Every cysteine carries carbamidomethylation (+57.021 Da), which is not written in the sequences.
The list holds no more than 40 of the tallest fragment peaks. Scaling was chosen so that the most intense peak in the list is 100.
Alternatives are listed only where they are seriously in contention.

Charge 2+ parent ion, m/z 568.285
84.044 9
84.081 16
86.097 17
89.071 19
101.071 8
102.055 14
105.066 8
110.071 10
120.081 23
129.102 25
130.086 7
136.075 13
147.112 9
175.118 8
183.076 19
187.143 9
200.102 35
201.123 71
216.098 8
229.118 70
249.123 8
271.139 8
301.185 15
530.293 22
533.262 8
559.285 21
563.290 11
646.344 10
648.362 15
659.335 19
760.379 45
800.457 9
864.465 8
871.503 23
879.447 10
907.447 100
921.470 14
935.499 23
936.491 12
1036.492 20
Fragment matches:
| m/z | ion |
|---|---|
| 147.112 | y1 |
| 301.185 | y3 |
| 530.293 | y5 |
| 659.335 | y6 |
| 760.379 | y7 |
| 907.447 | y8 |
| 1036.492 | y9 |
| 229.118 | b2 |
| 129.102 | y1-18 |
| 130.086 | y1-17 |
| 201.123 | a2 |
| 559.285 | precursor-18^2+ |
| 249.123 | internal FT |
| 84.044 | imm. E-18 |
| 84.081 | imm. K-17 |
| 101.071 | imm. Q |
| 102.055 | imm. E |
| 120.081 | imm. F |
Match: VEFTETQGPK (99%)
PTMs: none | Backbone bonds with an ion: 7 of 9 | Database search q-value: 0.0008 | Source protein: Cold-shock protein (JAZ07_12670, A0A9E4P4Y0) | Location: 50-59 | Stretches of unproven order: T6-Q7, G8-P9

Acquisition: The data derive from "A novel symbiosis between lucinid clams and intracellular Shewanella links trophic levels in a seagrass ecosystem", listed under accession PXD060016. Gill proteins extracted in SDT buffer and digested with trypsin by FASP; 800 ng of peptides separated on a 75 cm C18 column with a 140 min gradient; Q Exactive HF data-dependent top-15 HCD acquisition. Sample details: organism: Loripes orbiculatus with symbionts (Candidatus Thiodiazotropha taylori, Shewanella sp.); material: gill tissue; setting: intertidal seagrass sediment. The digesting enzyme was trypsin. Recorded with HCD fragmentation (instrument: Q Exactive HF).